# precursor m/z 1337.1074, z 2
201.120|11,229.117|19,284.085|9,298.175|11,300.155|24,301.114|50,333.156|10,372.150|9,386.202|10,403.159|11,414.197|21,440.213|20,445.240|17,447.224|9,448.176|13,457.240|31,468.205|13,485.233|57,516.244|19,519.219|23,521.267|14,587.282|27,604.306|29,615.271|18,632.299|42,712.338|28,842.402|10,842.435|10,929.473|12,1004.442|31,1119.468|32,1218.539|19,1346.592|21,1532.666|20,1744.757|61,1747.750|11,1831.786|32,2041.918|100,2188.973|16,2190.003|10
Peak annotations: 201.12 internal LS, 229.12 internal DL, 284.09 b3-NH3, 298.18 internal PLS, 300.16 internal DLA, 301.11 b3, 386.20 a4, 414.20 b4, 445.24 internal FPLS, 447.22 internal DLAF, 457.24 a5, 468.21 b5-NH3, 485.23 b5, 604.31 a6, 615.27 b6-NH3, 632.30 b6, 712.34 y5, 842.44 b8, 929.47 b9, 1004.44 y7, 1119.47 y8, 1218.54 y9, 1346.59 y10, 1532.67 y11, 1744.76 y13, 1831.79 y14, 2041.92 y16, 2188.97 y17
Best candidate: GQDLAFPLSPDWQVDYESYTWR
How sure: confident
Modifications: none; Elemental formula: C124H169N29O38; Calculated monoisotopic mass: 2672.2183 Da; Matched intensity: 81%; Observed mass: 2672.200 Da; Residues whose order the peaks leave open: G1-D3, P7-L8, P10-D11, Y16-E17, S18-R22

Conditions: Derived from Rattus norvegicus. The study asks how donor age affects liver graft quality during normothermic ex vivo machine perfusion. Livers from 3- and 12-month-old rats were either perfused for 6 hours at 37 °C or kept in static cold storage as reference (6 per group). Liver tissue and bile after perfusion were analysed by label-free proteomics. Experimental condition: strain: Sprague-Dawley; material: liver tissue. The proteins were cleaved with trypsin. Run on impact II.